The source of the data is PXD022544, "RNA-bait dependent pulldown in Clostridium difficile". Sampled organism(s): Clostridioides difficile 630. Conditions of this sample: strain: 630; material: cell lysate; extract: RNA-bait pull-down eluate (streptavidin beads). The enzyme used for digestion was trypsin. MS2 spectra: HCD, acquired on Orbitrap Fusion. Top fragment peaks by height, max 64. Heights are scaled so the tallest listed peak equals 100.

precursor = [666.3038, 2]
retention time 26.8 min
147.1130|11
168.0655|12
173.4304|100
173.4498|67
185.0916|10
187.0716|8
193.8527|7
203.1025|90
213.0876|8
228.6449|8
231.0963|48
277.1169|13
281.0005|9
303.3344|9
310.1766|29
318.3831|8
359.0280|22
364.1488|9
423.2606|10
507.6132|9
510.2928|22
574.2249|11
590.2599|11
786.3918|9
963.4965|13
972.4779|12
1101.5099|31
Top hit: TEEGEFESIYK
Match probability: 99%
Modifications: none
Calculated monoisotopic mass: 1330.5929 Da
Precursor error: +0.1 ppm
Share of listed intensity explained: 47%
From protein: Protein translocase subunit SecA 2 (secA2, Q183M9)
Protein's organism: Clostridioides difficile
Neutral mass: 1330.593 Da
Fragment matches: 147.11 = y1, 187.07 = internal EG, 203.10 = a2, 213.09 = b2-18, 231.10 = b2, 277.12 = internal EF, 310.18 = y2, 364.15 = internal FES, 423.26 = y3, 510.29 = y4, 1101.51 = y9